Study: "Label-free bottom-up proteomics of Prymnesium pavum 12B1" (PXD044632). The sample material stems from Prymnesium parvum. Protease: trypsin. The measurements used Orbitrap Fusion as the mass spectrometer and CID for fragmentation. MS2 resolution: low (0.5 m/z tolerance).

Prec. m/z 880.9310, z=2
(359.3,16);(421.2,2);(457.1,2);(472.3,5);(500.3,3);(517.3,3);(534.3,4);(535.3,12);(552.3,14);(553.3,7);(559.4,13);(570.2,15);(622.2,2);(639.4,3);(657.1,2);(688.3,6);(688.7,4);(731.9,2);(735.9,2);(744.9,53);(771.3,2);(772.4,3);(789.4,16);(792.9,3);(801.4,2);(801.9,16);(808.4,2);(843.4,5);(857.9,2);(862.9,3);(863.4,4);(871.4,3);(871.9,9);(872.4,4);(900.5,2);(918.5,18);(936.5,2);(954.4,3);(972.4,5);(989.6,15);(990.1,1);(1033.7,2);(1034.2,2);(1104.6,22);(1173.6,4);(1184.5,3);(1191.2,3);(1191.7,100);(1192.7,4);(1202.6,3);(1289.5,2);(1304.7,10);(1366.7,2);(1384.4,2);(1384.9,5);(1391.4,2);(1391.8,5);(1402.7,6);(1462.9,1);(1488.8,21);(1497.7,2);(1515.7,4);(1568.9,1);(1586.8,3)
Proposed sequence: ASNPSISDAETESILAR
Reliability: almost certain
Next best: -
PTMs: none | Mass error: -6.5 ppm | Matched intensity: 83% | Bonds covered: 15 of 16 | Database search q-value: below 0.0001 | Species: Prymnesium parvum | Measured neutral mass: 1759.847 Da
Peaks accounted for: y3 +LAR 359.3 | y4 +I 472.3 | y5 +S 559.4 | y6 +E 688.3 | y7 +T 789.4 | y8 +E 918.5 | y9 +A 989.6 | y10 +D 1104.6 | y11 +S 1191.7 | y12 +I 1304.7 | y13 +S 1391.8 | y14 +P 1488.8 | y14++ 744.9 | y15++ +N 801.9 | b5 457.1 | b6 +I 570.2 | b8 +SD 772.4 | b9 +A 843.4 | b10 +E 972.4 | b12 +TE 1202.6 | b13 +S 1289.5 | b14 +I 1402.7 | b15 +L 1515.7 | b16 +A 1586.8 | y8-H2O 900.5 | y11-H2O 1173.6 | y14-H2O++ 735.9 | y15-H2O++ 792.9 | b6-H2O 552.3 | b7-H2O 639.4 | b10-H2O 954.4 | b12-H2O 1184.5 | b15-H2O 1497.7 | precursor-H2O++ 871.9 | y11 13C 1192.7